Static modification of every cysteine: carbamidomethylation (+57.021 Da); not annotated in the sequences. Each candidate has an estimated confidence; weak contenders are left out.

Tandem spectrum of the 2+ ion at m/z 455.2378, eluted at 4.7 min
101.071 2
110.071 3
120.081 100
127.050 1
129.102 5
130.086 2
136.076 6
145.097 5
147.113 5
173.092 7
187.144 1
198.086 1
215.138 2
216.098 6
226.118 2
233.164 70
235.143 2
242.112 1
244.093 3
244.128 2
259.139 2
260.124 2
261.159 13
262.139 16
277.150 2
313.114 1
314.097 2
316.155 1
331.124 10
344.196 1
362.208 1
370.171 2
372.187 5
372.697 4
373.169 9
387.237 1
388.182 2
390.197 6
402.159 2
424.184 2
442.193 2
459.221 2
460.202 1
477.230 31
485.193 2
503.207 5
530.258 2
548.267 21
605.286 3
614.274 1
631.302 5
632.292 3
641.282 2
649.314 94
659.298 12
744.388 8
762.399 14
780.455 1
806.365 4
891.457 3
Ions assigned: {"imm. F": 120.081, "y6": 649.314, "a2": 233.164, "y4": 477.230, "y5": 548.267, "y2": 262.139, "y7": 762.399, "b2": 261.159, "SQD internal": 331.124, "y3-NH3": 373.169, "y7-H2O": 744.388, "TA internal": 173.092, "y3": 390.197, "SQ internal": 216.098, "y1-H2O": 129.102, "b6-NH3": 631.302, "y3-H2O": 372.187, "TA-CO internal": 145.097, "y1": 147.113, "y7-H2O++": 372.697, "QD internal": 244.093, "y6-NH3": 632.292, "ASQD internal": 402.159, "y4-H2O": 459.221, "TASQ internal": 388.182, "y1-NH3": 130.086, "y2-H2O": 244.128, "TAS internal": 260.124, "imm. Q": 101.071, "y5-H2O": 530.258, "LT internal": 215.138, "b3-H2O": 344.196, "y4-NH3": 460.202, "LT-CO internal": 187.144, "b3": 362.208, "y6-H2O++": 316.155, "TAS-H2O internal": 242.112, "SQ-H2O internal": 198.086, "SQD-H2O internal": 313.114}
Top candidate: FLTASQDK 0.99
Modifications: none; Measured neutral mass: 908.461 Da; Order taken from the database: none

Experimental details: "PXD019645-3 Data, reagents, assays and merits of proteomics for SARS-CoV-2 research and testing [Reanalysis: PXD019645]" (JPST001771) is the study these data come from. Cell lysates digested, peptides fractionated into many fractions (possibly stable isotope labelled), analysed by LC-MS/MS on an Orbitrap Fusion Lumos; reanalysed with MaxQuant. The sample: material: cells. Proteolysis: trypsin. Data acquired on Orbitrap Fusion Lumos.